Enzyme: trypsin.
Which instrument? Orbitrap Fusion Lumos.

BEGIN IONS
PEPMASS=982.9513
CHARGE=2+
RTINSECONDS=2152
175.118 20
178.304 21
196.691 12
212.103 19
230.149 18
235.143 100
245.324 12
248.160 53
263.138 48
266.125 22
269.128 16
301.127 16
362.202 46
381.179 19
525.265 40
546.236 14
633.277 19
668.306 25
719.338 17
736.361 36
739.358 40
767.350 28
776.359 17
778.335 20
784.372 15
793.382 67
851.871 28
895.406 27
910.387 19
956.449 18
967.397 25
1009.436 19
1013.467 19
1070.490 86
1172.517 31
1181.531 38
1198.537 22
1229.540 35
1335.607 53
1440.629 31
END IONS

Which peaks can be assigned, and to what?
248.160 -> y_2+, 362.202 -> y_3+, 525.265 -> y_4+, 736.361 -> y_6+, 793.382 -> y_7+, 956.449 -> y_8+, 1013.467 -> y_9+, 1070.490 -> y_10+, 1198.537 -> y_11+, 1335.607 -> y_12+, 668.306 -> y_12++, 263.138 -> b_2+, 767.350 -> b_6+, 895.406 -> b_7+, 1172.517 -> b_10+, 1229.540 -> b_11+, 1440.629 -> b_13+, 230.149 -> y_2-H2O+, 719.338 -> y_6-NH3+, 776.359 -> y_7-NH3+, 235.143 -> a_2+, 739.358 -> a_6+, 212.103 -> int. PN, 266.125 -> int. HQ, 301.127 -> int. YH

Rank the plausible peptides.
#1 YVFGYHQGGYGPNYNTK (prob. 0.99)